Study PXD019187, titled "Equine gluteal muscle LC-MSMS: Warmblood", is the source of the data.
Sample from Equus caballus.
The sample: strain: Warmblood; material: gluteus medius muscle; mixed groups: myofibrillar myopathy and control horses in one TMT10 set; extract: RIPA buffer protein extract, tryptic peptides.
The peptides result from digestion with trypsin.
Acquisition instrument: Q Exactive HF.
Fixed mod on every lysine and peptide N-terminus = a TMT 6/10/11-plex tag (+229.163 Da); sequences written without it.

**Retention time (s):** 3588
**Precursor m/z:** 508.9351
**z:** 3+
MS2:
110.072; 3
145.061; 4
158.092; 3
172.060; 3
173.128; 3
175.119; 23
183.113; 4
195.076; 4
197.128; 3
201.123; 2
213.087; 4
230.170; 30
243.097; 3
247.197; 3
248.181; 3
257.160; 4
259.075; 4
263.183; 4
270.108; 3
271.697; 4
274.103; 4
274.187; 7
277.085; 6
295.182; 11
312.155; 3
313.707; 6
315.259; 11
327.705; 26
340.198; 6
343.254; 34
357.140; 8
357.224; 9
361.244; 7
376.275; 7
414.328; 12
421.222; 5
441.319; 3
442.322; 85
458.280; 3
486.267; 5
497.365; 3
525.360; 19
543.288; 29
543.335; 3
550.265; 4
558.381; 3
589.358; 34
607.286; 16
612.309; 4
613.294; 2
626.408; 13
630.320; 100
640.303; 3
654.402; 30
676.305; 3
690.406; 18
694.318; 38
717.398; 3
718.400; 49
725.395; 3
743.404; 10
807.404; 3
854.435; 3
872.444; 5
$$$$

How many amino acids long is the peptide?
11 residues long.

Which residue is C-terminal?
It is arginine (R).

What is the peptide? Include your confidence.
  LVM(ox)ELSGEM(ox)VR, very strong

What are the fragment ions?
145.06 is internal SG | 158.09 is y1-NH3 | 173.13 is internal LS-CO | 175.12 is y1 | 183.11 is internal LS-H2O | 201.12 is internal LS | 230.17 is cleaved tag | 257.16 is y2-NH3 | 259.08 is internal M(ox)E-H2O | 274.10 is internal SGE | 274.19 is y2 | 277.09 is internal M(ox)E | 315.26 is a1 | 343.25 is b1 | 357.22 is y3-CH4SO | 414.33 is a2 | 421.22 is y3 | 442.32 is b2 | 486.27 is y4-CH4SO | 525.36 is b3-CH4SO | 543.29 is y5-CH4SO | 550.27 is y4 | 589.36 is b3 | 607.29 is y5 | 630.32 is y6-CH4SO | 654.40 is b4-CH4SO | 676.31 is y6-H2O | 690.41 is a4 | 694.32 is y6 | 718.40 is b4 | 743.40 is y7-CH4SO | 807.40 is y7 | 872.44 is y8-CH4SO

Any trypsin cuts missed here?
No, none.

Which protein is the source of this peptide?
NADH dehydrogenase [ubiquinone] iron-sulfur protein 2, mitochondrial (NDUFS2, A0A9L0SFL8), residues 164 to 174; number of other genes with the same peptide: 1.

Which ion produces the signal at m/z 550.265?
Identity of m/z 550.265: y4 - the last 4 residues (EMVR), charge 1+.